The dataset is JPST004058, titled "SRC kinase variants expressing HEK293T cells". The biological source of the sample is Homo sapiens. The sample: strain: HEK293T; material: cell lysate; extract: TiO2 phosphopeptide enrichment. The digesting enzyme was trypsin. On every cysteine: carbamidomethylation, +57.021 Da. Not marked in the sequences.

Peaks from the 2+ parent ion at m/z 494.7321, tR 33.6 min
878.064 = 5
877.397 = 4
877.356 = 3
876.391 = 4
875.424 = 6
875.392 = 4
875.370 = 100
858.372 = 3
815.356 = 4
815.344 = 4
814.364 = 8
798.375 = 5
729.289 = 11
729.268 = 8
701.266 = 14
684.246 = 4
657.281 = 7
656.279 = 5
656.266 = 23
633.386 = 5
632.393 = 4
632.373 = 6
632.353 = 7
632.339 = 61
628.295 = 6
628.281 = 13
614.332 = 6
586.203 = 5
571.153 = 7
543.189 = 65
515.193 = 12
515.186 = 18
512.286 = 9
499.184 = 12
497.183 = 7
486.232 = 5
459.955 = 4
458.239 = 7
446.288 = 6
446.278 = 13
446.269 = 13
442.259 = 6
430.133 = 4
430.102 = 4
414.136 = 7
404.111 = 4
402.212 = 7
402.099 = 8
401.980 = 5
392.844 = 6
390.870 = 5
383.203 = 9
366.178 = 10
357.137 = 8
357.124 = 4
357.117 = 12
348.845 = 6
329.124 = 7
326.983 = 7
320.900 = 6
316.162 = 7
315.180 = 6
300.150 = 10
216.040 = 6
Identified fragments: 446.278 y3; 632.339 y5; 875.370 y6; 357.124 b2; 414.136 b3; 543.189 b4; 656.266 b5; 315.180 y2-H2O; 316.162 y2-NH3; 614.332 y5-H2O; 329.124 a2; 515.193 a4; 430.102 int(Y(ph)GE); 486.232 int(GELW)
Sequence: IY(ph)GELWK
P(correct): 95%
Modifications: phosphorylation on Y2
Theoretical neutral mass: 987.4467 Da
Mass error: +3.0 ppm
Bond coverage: 5 of 6
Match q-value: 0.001
Protein: Protein MEMO1 (MEMO1, Q9Y316)
Protein positions: 109-115
Protein's organism: Homo sapiens
Residues whose order the peaks leave open: W6-K7